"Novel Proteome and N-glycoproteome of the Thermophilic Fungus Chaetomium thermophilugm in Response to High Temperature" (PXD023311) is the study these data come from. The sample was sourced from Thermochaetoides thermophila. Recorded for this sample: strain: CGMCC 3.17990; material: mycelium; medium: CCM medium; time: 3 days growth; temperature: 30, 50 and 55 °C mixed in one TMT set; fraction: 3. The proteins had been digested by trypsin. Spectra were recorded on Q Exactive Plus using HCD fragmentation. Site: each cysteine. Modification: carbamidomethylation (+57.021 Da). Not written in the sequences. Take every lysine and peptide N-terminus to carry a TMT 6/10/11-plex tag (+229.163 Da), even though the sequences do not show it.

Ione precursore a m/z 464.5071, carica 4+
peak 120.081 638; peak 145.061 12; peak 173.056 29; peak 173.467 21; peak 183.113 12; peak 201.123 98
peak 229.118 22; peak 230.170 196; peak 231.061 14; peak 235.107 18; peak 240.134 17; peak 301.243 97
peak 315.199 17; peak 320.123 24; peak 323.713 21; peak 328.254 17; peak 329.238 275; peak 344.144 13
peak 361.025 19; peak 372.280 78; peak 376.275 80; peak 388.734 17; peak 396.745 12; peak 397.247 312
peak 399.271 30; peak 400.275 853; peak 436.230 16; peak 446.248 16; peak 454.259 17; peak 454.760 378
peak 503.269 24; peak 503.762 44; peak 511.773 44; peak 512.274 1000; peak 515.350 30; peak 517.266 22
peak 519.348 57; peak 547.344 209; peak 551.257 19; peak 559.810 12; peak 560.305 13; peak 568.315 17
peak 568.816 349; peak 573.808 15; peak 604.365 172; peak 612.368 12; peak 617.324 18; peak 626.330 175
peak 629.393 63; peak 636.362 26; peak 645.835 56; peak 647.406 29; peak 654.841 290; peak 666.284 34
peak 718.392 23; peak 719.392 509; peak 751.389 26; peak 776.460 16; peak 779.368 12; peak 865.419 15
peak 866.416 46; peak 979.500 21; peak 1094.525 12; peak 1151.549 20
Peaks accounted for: imm F 120.08 | internal GD-CO 145.06 | internal GD 173.06 | internal DI-CO 201.12 | internal DI 229.12 | whole tag 230.17 | internal DD 231.06 | a1 301.24 | y3-NH3 2+ 315.20 | internal FGD 320.12 | y3 2+ 323.71 | b1 329.24 | internal DID 344.14 | a2 372.28 | y1 376.28 | y4-NH3 2+ 388.73 | y4 2+ 397.25 | b2 400.28 | y5-NH3 2+ 446.25 | y5 2+ 454.76 | y6-H2O 2+ 503.27 | y6-NH3 2+ 503.76 | y6 2+ 512.27 | y2-NH3 515.35 | a3 519.35 | b3 547.34 | y7-H2O 2+ 559.81 | y7-NH3 2+ 560.31 | y7 2+ 568.82 | b4 604.37 | y8-H2O 2+ 617.32 | y8 2+ 626.33 | y3-NH3 629.39 | y9-H2O 2+ 645.84 | y9 2+ 654.84 | b5 719.39 | y4-NH3 776.46
Match: VAFGDIDDFNRK - secure, 99%
Molecular formula: C78[13C]8H133N19[15N]2O24; Share of listed intensity explained: 92%; Bonds covered: 10 of 11; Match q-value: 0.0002; Organism: Chaetomium thermophilum; Order not fixed by the main ion series: N10-R11